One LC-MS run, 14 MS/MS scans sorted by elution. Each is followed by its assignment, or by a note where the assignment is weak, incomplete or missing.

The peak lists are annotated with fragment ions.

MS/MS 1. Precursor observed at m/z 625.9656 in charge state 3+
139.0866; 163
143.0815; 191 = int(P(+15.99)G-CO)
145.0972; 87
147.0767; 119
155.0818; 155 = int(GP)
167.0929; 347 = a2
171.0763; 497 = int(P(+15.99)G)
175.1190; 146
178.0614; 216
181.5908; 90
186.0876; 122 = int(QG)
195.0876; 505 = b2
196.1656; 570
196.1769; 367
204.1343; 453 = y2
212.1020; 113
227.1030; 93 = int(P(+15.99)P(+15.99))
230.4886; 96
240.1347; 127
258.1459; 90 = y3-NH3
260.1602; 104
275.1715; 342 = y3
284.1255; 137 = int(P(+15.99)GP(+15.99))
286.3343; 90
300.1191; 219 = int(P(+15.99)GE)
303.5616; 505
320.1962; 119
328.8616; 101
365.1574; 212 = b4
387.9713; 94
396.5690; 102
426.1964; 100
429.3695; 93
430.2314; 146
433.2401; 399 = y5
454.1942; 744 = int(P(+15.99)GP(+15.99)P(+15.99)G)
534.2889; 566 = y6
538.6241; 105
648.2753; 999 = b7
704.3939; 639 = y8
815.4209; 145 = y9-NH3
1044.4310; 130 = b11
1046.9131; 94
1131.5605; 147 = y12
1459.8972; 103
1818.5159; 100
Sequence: GHP(+15.99)GP(+15.99)P(+15.99)GPP(+15.99)GEQGLTGTAGK (70%)

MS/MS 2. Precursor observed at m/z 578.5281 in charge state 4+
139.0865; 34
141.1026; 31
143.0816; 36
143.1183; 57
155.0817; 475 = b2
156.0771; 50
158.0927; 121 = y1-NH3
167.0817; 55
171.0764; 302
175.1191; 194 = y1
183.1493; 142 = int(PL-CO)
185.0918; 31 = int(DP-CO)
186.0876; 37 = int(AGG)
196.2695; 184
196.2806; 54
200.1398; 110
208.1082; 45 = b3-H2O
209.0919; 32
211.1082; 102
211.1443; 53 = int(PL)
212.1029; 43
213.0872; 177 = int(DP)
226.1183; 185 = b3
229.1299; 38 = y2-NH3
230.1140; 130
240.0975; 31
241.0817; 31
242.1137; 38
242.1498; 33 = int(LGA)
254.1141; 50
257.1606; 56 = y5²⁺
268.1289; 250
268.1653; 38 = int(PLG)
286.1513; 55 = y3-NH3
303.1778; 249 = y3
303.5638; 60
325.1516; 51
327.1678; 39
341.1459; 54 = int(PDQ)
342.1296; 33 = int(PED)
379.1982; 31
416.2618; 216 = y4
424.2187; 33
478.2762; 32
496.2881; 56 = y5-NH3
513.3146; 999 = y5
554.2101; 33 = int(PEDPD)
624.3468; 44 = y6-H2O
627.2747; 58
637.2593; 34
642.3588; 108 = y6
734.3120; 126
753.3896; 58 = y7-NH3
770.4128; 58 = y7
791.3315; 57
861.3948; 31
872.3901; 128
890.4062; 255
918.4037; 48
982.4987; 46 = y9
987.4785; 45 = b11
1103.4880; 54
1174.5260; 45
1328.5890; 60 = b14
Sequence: GPAGGAGPHREPEDPDQEPLGAR via the M+1 peak (90%)
Species: Equus caballus

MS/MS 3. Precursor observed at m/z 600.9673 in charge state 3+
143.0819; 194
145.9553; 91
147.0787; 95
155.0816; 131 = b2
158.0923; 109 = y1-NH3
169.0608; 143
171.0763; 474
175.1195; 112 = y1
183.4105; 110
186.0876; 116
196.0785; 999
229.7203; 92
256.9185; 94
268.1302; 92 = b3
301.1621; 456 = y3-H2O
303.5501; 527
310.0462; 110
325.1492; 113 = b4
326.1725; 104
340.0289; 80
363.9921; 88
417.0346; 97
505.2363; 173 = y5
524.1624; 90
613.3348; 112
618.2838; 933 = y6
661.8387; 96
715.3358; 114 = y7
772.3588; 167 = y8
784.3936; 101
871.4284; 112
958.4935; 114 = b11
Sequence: GPP(+15.99)GPVGPP(+15.99)GLAGPP(+15.99)GESGR (35%)

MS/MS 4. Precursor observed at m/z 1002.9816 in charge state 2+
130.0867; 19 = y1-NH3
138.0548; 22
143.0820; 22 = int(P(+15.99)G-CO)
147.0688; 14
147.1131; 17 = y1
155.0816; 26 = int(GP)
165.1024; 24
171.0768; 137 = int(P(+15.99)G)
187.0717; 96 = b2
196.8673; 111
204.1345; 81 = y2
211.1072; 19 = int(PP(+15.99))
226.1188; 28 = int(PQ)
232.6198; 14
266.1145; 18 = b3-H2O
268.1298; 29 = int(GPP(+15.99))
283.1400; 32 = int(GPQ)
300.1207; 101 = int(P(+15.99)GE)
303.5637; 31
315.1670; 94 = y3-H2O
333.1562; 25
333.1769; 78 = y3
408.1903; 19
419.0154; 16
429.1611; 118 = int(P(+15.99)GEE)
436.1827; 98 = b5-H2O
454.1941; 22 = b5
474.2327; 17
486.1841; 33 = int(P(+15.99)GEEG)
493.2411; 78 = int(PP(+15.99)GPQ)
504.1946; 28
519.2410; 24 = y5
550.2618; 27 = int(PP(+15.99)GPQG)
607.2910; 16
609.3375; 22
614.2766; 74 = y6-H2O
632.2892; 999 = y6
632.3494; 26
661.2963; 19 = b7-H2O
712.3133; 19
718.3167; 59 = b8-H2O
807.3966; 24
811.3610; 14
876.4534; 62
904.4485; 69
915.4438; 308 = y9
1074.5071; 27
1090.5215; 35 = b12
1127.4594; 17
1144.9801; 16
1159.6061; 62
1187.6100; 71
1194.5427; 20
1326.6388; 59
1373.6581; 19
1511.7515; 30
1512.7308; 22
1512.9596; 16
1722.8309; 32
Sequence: EGPP(+15.99)GPQGPSGLP(+15.99)GIP(+15.99)GEEGK (70%); EGP(+15.99)PGPQGPSGLP(+15.99)GIP(+15.99)GEEGK (5%)
Positional isomers that this scan does not fully resolve.

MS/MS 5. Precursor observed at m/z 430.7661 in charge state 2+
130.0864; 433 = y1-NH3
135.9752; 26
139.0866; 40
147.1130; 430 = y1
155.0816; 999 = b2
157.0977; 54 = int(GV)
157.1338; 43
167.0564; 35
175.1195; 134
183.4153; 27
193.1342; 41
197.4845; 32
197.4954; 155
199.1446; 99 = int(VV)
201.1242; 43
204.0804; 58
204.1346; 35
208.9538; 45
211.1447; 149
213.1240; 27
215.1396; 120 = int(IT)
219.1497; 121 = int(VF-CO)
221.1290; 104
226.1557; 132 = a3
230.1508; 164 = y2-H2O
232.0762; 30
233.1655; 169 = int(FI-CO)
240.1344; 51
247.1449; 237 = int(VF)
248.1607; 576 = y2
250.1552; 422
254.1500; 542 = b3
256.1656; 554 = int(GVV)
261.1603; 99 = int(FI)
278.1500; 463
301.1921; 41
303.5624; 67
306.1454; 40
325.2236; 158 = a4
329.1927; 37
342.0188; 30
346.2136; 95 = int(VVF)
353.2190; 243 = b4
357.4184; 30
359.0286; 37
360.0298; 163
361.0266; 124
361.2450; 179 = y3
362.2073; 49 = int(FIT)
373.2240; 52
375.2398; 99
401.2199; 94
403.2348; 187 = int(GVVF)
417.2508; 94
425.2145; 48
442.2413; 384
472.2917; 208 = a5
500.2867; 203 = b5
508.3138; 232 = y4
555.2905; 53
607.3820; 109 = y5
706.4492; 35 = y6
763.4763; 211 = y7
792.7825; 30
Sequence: PGVVFITK (99%)
Species: Equus caballus

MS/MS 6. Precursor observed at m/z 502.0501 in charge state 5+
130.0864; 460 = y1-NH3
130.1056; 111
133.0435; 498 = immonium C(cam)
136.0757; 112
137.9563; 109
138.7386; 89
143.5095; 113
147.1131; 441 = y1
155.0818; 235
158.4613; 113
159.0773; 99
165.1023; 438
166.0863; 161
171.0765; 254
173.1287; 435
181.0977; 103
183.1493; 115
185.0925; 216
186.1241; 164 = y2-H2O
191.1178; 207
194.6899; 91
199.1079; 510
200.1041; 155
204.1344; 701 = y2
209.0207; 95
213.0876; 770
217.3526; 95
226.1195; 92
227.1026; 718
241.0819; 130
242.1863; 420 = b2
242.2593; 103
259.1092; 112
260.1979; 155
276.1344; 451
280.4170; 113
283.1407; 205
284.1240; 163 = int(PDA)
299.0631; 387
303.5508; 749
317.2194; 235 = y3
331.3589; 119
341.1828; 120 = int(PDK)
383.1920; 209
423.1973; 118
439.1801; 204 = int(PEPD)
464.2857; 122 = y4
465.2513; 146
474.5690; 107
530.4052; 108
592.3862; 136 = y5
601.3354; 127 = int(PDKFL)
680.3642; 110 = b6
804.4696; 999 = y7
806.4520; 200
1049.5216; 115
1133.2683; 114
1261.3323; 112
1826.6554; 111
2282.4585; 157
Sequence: LKPEPDAQC(+57.02)AAFQEDPDKFLGK via the M+2 peak (90%)

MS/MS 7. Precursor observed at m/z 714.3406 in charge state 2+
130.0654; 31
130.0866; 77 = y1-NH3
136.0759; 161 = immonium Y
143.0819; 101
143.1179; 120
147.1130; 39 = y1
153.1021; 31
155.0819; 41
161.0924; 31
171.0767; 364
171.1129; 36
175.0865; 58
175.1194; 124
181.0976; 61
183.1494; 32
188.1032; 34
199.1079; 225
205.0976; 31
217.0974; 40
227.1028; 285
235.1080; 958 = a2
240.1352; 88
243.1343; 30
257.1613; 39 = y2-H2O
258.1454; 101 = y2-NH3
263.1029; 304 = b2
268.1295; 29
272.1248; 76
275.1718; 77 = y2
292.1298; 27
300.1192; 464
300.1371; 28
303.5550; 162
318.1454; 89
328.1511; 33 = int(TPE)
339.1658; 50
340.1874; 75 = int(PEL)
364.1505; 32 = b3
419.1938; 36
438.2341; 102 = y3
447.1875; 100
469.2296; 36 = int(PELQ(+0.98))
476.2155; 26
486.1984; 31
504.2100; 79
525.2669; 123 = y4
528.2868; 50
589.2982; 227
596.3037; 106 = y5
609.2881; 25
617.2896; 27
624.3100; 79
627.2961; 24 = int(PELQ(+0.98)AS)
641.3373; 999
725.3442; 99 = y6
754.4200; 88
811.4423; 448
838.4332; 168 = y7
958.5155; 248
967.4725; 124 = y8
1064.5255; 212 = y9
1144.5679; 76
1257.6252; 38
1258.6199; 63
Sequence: DFTPELQ(+0.98)ASYQK (99%)
Species: Equus caballus

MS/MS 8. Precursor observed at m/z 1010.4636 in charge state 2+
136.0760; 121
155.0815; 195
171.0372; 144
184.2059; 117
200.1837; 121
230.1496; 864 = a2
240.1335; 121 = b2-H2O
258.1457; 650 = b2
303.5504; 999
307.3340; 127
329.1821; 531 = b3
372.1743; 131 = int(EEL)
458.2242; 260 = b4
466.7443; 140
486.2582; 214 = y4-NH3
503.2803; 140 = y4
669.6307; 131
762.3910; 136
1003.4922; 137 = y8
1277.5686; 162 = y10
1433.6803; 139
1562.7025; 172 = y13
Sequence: (+57.02)-SLAELGDC(+57.02)NEELEQVEK (40%)

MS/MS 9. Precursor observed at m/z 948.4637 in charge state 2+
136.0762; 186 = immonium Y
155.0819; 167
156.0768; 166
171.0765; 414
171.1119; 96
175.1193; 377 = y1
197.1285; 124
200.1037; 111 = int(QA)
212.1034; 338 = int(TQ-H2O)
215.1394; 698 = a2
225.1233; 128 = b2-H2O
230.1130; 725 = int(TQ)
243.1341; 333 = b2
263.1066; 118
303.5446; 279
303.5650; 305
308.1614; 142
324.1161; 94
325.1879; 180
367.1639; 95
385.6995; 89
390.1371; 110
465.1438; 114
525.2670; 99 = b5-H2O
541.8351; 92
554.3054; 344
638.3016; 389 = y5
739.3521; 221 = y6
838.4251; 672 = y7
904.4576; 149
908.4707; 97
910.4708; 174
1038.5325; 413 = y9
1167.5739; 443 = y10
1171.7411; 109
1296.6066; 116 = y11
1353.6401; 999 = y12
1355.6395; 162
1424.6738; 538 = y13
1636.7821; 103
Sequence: ELTQAGQ(+0.98)ETVVTGWGYR (99%)
Species: Equus caballus

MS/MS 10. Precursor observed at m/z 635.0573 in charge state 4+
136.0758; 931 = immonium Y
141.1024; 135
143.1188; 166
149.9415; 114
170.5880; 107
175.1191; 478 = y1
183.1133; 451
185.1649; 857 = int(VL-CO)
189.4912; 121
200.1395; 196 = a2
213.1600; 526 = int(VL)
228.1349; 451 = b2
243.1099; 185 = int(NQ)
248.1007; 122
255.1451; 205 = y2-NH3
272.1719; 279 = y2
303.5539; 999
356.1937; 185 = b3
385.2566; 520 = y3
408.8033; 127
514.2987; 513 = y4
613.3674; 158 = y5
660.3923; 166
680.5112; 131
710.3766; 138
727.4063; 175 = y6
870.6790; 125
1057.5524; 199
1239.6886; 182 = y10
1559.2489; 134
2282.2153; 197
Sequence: LNQVC(+57.02)DEDWHHYVLNVEIPR via the M+1 peak (90%)
Species: Equus caballus

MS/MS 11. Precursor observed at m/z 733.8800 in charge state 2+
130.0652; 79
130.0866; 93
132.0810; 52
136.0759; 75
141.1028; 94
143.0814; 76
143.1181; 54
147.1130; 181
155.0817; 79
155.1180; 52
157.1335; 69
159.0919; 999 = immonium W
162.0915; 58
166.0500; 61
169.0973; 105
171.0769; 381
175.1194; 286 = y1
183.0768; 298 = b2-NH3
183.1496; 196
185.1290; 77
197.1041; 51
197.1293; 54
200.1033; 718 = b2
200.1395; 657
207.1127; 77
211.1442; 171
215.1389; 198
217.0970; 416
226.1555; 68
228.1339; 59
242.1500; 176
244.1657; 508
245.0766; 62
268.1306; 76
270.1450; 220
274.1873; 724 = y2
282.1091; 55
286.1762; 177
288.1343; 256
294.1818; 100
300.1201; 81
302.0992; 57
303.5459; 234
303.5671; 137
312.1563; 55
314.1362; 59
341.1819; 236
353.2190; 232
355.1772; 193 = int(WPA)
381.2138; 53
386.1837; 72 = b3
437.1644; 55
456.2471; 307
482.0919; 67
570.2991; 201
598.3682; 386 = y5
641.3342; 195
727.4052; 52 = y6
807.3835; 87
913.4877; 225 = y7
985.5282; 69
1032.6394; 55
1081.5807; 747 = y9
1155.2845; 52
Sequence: AQWPAWQ(+0.98)PLNVR (98%)
Species: Equus caballus

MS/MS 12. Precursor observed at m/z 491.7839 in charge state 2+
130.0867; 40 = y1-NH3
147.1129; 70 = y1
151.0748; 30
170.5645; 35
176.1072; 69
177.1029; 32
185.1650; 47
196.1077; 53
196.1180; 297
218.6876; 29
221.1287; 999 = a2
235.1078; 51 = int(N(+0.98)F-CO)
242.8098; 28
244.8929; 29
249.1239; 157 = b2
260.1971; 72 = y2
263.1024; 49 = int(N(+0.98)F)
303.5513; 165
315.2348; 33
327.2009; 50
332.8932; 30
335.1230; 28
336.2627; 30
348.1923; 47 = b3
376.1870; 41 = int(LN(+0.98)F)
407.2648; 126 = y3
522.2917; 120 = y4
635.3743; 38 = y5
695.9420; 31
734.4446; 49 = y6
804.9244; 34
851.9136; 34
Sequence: TFVLN(+0.98)FIK (99%)
Species: Equus caballus

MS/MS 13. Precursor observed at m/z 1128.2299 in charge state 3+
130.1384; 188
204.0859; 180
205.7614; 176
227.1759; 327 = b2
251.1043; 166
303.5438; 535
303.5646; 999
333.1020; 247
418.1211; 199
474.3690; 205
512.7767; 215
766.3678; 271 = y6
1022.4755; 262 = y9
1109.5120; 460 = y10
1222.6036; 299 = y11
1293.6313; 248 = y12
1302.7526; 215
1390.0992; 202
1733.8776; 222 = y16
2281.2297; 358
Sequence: LLVISAPSDEDWAYSQQLAALSGQAC(+57.02)NFGLR via the M+2 peak (60%)

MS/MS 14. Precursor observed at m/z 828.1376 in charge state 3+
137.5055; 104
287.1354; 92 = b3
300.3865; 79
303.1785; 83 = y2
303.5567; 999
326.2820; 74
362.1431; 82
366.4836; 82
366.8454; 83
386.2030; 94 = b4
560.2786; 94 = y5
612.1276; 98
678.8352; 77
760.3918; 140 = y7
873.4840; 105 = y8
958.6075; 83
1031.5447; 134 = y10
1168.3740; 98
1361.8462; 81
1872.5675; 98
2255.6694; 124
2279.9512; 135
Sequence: TANVLLSPLSVATALSALSLGAEQR (90%)

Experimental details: The sample derives from Equus caballus. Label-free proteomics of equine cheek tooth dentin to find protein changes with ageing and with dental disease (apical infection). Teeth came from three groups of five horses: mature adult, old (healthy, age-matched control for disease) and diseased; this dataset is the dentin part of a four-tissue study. Protease used: trypsin. MS/MS acquired on Q Exactive HF.